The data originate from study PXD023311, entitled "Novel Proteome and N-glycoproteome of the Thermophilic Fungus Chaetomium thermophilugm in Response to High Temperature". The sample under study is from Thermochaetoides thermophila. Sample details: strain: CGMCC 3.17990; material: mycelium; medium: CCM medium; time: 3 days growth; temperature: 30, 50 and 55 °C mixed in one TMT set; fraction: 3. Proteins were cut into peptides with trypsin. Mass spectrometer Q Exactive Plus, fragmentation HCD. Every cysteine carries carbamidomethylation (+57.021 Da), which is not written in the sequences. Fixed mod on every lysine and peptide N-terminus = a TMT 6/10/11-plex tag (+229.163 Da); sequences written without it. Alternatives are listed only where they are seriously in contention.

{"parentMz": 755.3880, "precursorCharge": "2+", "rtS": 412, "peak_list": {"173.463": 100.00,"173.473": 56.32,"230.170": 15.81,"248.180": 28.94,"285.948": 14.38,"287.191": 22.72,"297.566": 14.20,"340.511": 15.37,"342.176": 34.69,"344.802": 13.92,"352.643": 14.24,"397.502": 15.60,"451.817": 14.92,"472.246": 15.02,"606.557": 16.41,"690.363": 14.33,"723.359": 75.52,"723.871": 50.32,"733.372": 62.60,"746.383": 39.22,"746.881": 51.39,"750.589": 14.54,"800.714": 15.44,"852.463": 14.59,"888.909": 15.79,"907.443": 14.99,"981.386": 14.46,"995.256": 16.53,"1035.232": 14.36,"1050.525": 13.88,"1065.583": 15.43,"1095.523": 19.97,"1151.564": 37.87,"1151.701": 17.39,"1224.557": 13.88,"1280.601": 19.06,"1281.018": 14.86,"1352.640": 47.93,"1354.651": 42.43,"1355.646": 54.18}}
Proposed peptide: GQTSSVSSSTPSR (99%)
Modified residues: only the fixed ones; Precursor mass error: -1.3 ppm; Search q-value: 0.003; Observed mass: 1508.761 Da; Residues whose order the peaks leave open: T3-S4, V6-S9, P11-R13
Identified fragments:
907.443 → y9+
1095.523 → y11+ +TS
287.191 → b1+ +G
690.363 → b5+
1050.525 → b9+
1151.564 → b10+ +T
342.176 → y3-NH3+
746.383 → p-H2O++
746.881 → p-NH3++
230.170 → whole tag